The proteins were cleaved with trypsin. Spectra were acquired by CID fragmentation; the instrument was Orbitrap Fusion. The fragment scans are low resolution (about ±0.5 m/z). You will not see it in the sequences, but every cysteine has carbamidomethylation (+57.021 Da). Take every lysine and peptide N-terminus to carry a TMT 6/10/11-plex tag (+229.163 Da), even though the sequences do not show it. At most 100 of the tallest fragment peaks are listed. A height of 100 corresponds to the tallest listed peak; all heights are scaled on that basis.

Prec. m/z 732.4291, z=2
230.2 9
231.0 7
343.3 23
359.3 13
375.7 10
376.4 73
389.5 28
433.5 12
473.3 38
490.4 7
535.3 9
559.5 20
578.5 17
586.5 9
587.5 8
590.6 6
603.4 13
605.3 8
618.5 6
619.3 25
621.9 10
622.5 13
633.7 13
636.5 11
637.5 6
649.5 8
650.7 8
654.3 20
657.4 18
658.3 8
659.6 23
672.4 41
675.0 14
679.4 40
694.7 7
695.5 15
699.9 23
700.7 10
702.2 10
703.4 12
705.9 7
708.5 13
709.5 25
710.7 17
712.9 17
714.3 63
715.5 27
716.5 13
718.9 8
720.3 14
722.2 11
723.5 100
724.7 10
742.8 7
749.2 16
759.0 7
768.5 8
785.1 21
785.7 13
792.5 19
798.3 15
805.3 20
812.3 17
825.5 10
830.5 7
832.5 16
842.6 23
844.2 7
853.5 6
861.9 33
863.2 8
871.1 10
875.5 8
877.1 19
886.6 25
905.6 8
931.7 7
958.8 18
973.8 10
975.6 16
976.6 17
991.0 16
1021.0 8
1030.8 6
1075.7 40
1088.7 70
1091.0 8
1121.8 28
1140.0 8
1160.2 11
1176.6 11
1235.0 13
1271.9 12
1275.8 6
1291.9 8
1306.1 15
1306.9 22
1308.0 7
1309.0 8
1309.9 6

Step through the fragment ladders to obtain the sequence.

Precursor neutral mass is 1462.844 Da (m/z 732.4291, charge state 2+).

y-ion ladder, read starting at the C-terminus, from H2O plus a proton (19.018):
y1 376.4: +357.4 = K(+229.16)
y3 622.5: +246.1 = a gap that could be D + M, or F + V, or M(+15.99) + V
y4 679.4: +56.9 = G
y5 792.5: +113.1 = L/I
y6 905.6: +113.1 = L/I
y8 1121.8: +216.2 = a gap that could be D + T, or E + S
Spacing between the final y ion and MH+: 342.1 = L/I with the terminal +229.16

The b series goes from the N-terminus, and its starting value is a proton (1.007):
b1 343.3: +342.3 = L/I with the terminal +229.16
b3 559.5: +216.2 = a gap that could be D + T, or E + S
b4 672.4: +112.9 = L/I
b5 785.7: +113.3 = L/I
b6 842.6: +56.9 = G
b7 973.8: +131.2 = M
b8 1088.7: +114.9 = D
Last b ion to whole peptide (MH+, less water): 357.1 = K(+229.16)

Together the steps give L(216.2 Da)LLGMDK, with each open stretch written as its mass. L = Leu or Ile.

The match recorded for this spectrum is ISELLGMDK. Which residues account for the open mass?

Gap 216.2 -> SE (216.075)
The peptide's calculated mass is 1462.847 Da.

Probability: 0.99
Ion assignments: 376.4 = y1 | 622.5 = y3 | 679.4 = y4 | 792.5 = y5 | 905.6 = y6 | 1121.8 = y8 | 343.3 = b1 | 559.5 = b3 | 672.4 = b4 | 785.7 = b5 | 842.6 = b6 | 973.8 = b7 | 1088.7 = b8 | 359.3 = y1-NH3 | 473.3 = y2-H2O | 723.5 = parent-H2O++